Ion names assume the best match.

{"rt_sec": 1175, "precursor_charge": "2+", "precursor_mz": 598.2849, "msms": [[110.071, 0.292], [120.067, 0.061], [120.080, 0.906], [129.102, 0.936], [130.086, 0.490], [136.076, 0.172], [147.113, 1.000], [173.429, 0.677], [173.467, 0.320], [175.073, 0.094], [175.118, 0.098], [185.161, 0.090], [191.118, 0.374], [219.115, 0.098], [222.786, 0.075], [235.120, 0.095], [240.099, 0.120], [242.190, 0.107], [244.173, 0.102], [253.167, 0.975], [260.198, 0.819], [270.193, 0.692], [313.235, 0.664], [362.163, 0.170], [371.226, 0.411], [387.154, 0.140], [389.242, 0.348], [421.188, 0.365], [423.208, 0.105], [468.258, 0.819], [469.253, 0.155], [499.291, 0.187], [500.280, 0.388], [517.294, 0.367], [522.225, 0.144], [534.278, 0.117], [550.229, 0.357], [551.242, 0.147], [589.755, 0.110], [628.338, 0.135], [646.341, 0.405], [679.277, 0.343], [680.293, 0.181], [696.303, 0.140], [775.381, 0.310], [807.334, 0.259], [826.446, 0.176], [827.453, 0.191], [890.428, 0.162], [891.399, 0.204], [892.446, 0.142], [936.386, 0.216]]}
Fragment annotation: 147.113 y1 +K, 260.198 y2 +L, 389.242 y3 +E, 517.294 y4 +Q, 646.341 y5 +E, 775.381 y6 +E, 270.193 b2 +LR, 421.188 b3 +C[Trioxidation], 550.229 b4 +E, 679.277 b5 +E, 807.334 b6 +Q, 936.386 b7 +E, 129.102 y1-H2O, 130.086 y1-NH3, 371.226 y3-H2O, 499.291 y4-H2O, 500.280 y4-NH3, 628.338 y5-H2O, 253.167 b2-NH3, 387.154 int(EEQ)
Best match: LRC[Trioxidation]EEQELK, 90%
Modifications: trioxidation on C3
Formula: C47H82N14O20S
Theoretical neutral mass: 1194.5551 Da
Share of listed intensity explained: 56%
From protein: Fructose-1,6-bisphosphatase (glpX, D5RCD7)
Organism: Fusobacterium nucleatum
Observed mass: 1194.555 Da
Residues the ladder does not order: L1-R2

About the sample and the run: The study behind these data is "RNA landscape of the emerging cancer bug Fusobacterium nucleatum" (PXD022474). Species: Fusobacterium nucleatum subsp. nucleatum ATCC 23726. Experimental condition: strain: ATCC 23726. Digested with trypsin. Run on Orbitrap Fusion, fragmented with HCD.